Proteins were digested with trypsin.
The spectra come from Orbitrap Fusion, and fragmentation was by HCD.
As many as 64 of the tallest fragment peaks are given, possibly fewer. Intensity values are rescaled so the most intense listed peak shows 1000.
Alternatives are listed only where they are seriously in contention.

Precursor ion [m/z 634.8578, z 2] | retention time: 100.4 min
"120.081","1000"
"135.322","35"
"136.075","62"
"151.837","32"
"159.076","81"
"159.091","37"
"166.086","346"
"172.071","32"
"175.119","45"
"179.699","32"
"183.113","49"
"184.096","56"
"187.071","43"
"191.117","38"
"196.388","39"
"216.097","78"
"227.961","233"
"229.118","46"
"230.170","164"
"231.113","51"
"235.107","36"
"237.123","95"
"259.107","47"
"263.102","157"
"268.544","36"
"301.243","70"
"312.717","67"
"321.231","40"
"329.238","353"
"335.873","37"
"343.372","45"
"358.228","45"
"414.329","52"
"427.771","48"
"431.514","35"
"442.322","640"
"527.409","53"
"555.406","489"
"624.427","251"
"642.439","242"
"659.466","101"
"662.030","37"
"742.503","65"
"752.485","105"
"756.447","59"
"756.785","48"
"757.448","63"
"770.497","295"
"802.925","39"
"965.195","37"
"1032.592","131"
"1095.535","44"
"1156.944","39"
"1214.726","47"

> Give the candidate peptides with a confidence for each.
[TMT6plex]-VLLSQFDAF
Estimated confidence: firm, 99%

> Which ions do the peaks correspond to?
* 166.09 = y1
* 237.12 = y2
* 329.24 = b1
* 442.32 = b2
* 555.41 = b3
* 642.44 = b4
* 770.50 = b5
* 1032.59 = b7
* 624.43 = b4-H2O
* 752.49 = b5-H2O
* 301.24 = a1
* 414.33 = a2
* 527.41 = a3
* 742.50 = a5
* 159.08 = int(DA-CO)
* 187.07 = int(DA)
* 216.10 = int(SQ)
* 235.11 = int(FD-CO)
* 263.10 = int(FD)
* 120.08 = imm(F)
* 230.17 = tag ion

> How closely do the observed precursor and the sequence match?
Theoretical m/z = 634.8580, thus error = -0.4 ppm.